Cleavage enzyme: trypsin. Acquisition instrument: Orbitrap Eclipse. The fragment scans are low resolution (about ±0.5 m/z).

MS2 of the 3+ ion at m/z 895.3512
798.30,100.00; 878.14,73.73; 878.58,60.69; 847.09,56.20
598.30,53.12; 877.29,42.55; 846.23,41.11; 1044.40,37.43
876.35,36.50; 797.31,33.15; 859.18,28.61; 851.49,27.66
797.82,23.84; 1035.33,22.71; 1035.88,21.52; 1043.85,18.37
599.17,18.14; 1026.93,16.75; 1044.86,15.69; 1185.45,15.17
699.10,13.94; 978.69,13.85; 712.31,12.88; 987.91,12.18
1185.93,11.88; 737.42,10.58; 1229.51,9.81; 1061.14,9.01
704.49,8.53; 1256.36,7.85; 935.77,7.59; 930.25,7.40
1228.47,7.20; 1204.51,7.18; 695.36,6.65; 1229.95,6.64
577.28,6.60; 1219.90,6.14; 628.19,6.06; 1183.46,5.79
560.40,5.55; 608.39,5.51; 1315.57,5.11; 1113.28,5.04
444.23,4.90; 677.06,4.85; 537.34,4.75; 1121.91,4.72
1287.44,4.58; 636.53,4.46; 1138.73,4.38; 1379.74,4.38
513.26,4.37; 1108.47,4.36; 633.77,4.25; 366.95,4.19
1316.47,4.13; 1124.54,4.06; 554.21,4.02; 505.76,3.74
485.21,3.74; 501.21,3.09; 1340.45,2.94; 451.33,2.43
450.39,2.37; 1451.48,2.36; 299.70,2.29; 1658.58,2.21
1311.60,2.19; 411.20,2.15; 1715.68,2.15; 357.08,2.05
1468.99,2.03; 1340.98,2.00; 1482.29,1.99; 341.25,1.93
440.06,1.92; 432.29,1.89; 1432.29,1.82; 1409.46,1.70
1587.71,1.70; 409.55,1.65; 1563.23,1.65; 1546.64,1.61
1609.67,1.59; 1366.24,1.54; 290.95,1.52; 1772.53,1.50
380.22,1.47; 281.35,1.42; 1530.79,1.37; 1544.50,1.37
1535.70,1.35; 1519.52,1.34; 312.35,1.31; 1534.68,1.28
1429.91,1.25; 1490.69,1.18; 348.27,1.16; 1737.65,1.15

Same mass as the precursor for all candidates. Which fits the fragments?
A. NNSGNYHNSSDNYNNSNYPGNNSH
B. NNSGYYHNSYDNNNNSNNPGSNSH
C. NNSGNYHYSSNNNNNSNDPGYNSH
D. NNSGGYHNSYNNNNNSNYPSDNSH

Answer: B, NNSGYYHNSYDNNNNSNNPGSNSH.

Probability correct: 0.99
Assignments: 357.08 -> y3, 444.23 -> y4, 501.21 -> y5, 598.30 -> y6, 299.70 -> y6++, 712.31 -> y7, 628.19 -> y12++, 1185.45 -> y21++, 1228.47 -> y22++, 699.10 -> b6, 1315.57 -> b11, 1043.85 -> b18++, 851.49 -> y23-H2O+++, 1183.46 -> b10-NH3, 877.29 -> b15-H2O++, 1287.44 -> a11, 859.18 -> y16-H2O++ or y16-NH3++, 1035.33 -> b18-NH3++ or b18-H2O++, 599.17 -> y6 13C, 1316.47 -> b11 13C